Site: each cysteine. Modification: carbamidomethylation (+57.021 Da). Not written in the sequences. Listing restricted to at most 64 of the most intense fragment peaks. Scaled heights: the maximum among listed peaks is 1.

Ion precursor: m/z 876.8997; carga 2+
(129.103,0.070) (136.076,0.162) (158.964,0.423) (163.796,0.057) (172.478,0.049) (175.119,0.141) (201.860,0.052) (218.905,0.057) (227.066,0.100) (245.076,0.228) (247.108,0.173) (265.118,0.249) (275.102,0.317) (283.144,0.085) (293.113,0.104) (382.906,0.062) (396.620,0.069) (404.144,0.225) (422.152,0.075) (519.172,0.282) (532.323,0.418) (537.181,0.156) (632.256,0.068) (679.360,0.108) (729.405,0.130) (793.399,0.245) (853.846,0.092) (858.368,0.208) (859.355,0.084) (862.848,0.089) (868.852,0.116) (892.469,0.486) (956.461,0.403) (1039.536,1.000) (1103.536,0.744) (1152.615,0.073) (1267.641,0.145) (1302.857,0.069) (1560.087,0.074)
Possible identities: {"EYEDIFYNM[Oxidation]PLFR": "99%"}
Mods: oxidation on M9
Formula: C82H113N17O24S
Calculated monoisotopic mass: 1751.7865 Da
Mass error: -0.9 ppm
Bonds covered: 9 of 12
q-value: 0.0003
Species: Nitrososphaera viennensis
Measured neutral mass: 1751.785 Da
Order taken from the database: E1-Y2, P10-F12
Ions assigned: y1+ +R = 175.119; y4+ +PLF = 532.323; y5+ +M[Oxidation] = 679.360; y6+ +N = 793.399; y7+ +Y = 956.461; y8+ +F = 1103.536; b2+ +EY = 293.113; b3+ +E = 422.152; b4+ +D = 537.181; y6-CH4SO+ = 729.405; y7-CH4SO+ = 892.469; y8-CH4SO+ = 1039.536; y9-CH4SO+ = 1152.615; y10-CH4SO+ = 1267.641; b2-H2O+ = 275.102; b3-H2O+ = 404.144; b4-H2O+ = 519.172; b5-H2O+ = 632.256; a2+ = 265.118; internal ED-H2O = 227.066; internal ED = 245.076; imm. Y = 136.076

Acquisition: Biological source: Nitrososphaera viennensis EN76. The sample: strain: EN76; material: membrane fraction; medium: freshwater medium with ammonium chloride and pyruvate; setting: continuous bioreactor culture; extract: n-dodecyl-beta-D-maltoside solubilised membrane proteins, gel bands. Proteins were proteolysed with trypsin. Data acquired on Q Exactive HF. Fragment peaks have been charge-reduced to 1+ wherever their charge could be determined.